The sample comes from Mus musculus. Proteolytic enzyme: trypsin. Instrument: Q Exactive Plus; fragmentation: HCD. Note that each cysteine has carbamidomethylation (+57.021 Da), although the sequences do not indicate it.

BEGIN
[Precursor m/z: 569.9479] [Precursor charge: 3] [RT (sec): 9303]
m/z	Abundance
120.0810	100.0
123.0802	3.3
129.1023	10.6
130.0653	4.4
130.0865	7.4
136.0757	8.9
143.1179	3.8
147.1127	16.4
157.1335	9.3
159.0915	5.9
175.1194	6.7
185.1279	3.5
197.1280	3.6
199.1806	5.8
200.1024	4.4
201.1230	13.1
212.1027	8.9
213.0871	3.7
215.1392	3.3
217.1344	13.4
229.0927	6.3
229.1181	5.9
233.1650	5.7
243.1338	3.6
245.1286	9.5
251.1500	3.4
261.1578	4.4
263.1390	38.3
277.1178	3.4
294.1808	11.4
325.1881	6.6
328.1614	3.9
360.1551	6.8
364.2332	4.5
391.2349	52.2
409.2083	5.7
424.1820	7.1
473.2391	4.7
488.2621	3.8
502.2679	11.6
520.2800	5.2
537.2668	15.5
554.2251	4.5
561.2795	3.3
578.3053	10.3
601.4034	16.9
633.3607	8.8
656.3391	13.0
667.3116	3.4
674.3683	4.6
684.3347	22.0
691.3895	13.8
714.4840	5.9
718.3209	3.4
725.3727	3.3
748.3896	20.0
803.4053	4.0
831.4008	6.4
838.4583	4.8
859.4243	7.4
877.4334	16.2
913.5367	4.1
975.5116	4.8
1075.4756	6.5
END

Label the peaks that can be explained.
  147.1127 y1 +K
  294.1808 y2 +F
  391.2349 y3 +P
  520.2800 y4 +E
  633.3607 y5 +L
  748.3896 y6 +D
  877.4334 y7 +E
  325.1881 b3 +IPN
  537.2668 b5 +PD
  684.3347 b6 +F
  831.4008 b7 +F
  1075.4756 b9 +ED
  129.1023 y1-18
  130.0865 y1-17
  502.2679 y4-18
  859.4243 y7-18
  667.3116 b6-17
  656.3391 a6
  803.4053 a7
  201.1230 internal-DL-28
  212.1027 internal-PN
  213.0871 internal-PD
  215.1392 internal-LE-28
  217.1344 internal-PF-28
  229.1181 internal-DL
  243.1338 internal-LE
  245.1286 internal-PF
  277.1178 internal-FE
  360.1551 internal-PDF
  424.1820 internal-PNPD
  718.3209 internal-PNPDFF
  120.0810 imm(F)

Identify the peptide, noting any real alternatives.
IPNPDFFEDLEPFK (very strong, 99%)

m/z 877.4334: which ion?
Assignment for m/z 877.4334: y7, i.e. the last 7 residues (EDLEPFK), charge 1+.

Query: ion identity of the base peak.
For m/z 120.0810, the assignment is imm(F): the immonium ion of phenylalanine.